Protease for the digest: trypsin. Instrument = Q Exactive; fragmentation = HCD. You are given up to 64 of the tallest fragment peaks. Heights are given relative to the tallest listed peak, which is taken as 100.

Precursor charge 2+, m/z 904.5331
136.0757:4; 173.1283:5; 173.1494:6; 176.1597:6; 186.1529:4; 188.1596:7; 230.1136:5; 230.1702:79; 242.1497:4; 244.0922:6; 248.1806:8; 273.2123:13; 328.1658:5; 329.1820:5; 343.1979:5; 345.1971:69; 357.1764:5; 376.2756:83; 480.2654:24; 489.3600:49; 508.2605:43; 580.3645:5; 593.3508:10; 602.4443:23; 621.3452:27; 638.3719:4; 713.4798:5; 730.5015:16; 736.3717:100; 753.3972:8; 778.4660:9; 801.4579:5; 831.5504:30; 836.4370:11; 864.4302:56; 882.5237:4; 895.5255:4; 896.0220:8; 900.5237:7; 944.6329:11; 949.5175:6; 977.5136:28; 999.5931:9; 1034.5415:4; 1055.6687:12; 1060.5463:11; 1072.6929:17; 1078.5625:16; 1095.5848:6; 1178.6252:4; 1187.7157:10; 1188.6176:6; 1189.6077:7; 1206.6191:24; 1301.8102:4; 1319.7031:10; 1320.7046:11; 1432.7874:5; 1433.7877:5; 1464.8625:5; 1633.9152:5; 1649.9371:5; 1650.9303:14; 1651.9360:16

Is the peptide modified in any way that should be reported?
Yes. Reportable: a TMT 6/10/11-plex tag on the N-terminus and a TMT 6/10/11-plex tag on K11.

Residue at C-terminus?
K, lysine.

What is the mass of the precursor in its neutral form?
1807.052 Da, which is the difference m/z − 1.00728 multiplied by 2.

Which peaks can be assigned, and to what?
376.2756 y1+ +K(+229.16), 489.3600 y2+ +L, 602.4443 y3+ +I, 730.5015 y4+ +Q, 831.5504 y5+ +T, 944.6329 y6+ +L, 1072.6929 y7+ +Q, 1187.7157 y8+ +D, 345.1971 b1+ +(+229.16)-D, 508.2605 b2+ +Y, 621.3452 b3+ +L, 736.3717 b4+ +D, 864.4302 b5+ +Q, 977.5136 b6+ +L, 1078.5625 b7+ +T, 1206.6191 b8+ +Q, 1319.7031 b9+ +I, 1432.7874 b10+ +L, 713.4798 y4-NH3+, 1055.6687 y7-NH3+, 1060.5463 b7-H2O+, 1188.6176 b8-H2O+, 480.2654 a2+, 593.3508 a3+, 836.4370 a5+, 949.5175 a6+, 1178.6252 a8+, 895.5255 parent-H2O++, 896.0220 parent-NH3++, 230.1136 int. TQ, 242.1497 int. QL, 244.0922 int. DQ, 343.1979 int. QLT, 357.1764 int. LDQ, 136.0757 immonium Y, 230.1702 whole tag, 1320.7046 b9+ isotope, 1433.7877 b10+ isotope

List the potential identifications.
- (+229.16)-DYLDQLTQILK(+229.16) (prob. 99%)

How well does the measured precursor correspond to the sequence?
The calculated m/z comes out at 904.5321, for an error of +1.1 ppm.

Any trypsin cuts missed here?
Count: 0.

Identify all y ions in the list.
y1, y2, y3, y4, y5, y6, y7 and y8.